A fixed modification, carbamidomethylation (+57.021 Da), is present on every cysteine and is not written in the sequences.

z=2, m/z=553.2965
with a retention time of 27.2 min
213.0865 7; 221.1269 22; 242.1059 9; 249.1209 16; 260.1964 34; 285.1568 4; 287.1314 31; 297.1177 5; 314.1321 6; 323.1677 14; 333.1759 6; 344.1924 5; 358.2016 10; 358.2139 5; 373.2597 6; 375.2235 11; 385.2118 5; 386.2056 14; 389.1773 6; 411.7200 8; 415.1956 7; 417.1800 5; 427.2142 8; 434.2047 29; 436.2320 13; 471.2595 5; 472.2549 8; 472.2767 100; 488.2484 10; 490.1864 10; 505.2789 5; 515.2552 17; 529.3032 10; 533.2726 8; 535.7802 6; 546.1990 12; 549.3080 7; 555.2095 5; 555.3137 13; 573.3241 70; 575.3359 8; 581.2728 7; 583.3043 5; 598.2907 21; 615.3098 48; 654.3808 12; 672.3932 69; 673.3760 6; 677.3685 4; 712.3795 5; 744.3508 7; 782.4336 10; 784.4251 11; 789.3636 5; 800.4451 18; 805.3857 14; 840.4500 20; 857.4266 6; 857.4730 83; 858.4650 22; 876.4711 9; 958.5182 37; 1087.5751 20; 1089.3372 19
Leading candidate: FTGQVTPDIK 99%
Mass error: -2.8 ppm | Protein: 3-hydroxydecanoyl-[acyl-carrier-protein] dehydratase (fabA, B8GVZ8) | Protein positions: 112-121 | Species: Caulobacter vibrioides | Observed mass: 1104.578 Da | Residues the ladder does not order: I9-K10
Peak labels:
* 260.1964 = y2
* 375.2235 = y3
* 472.2767 = y4
* 573.3241 = y5
* 672.3932 = y6
* 800.4451 = y7
* 857.4730 = y8
* 958.5182 = y9
* 249.1209 = b2
* 434.2047 = b4
* 533.2726 = b5
* 358.2016 = y3-NH3
* 555.3137 = y5-H2O
* 654.3808 = y6-H2O
* 782.4336 = y7-H2O
* 840.4500 = y8-NH3
* 417.1800 = b4-NH3
* 515.2552 = b5-H2O
* 221.1269 = a2
* 505.2789 = a5
* 213.0865 = int PD
* 285.1568 = int GQV
* 314.1321 = int TPD
* 386.2056 = int TGQV

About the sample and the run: Sample source (organism): Caulobacter vibrioides NA1000. Washed cell pellets lysed by pressure disruption with 0.01% SDS; FASP with DTT/iodoacetamide and overnight trypsin digestion; nanoElute C18 25 cm nano-LC coupled to timsTOF Pro, DDA-PASEF, Mascot search. The sample: strain: NA1000; material: whole cells. Proteolysis: trypsin. MS instrument: timsTOF Pro.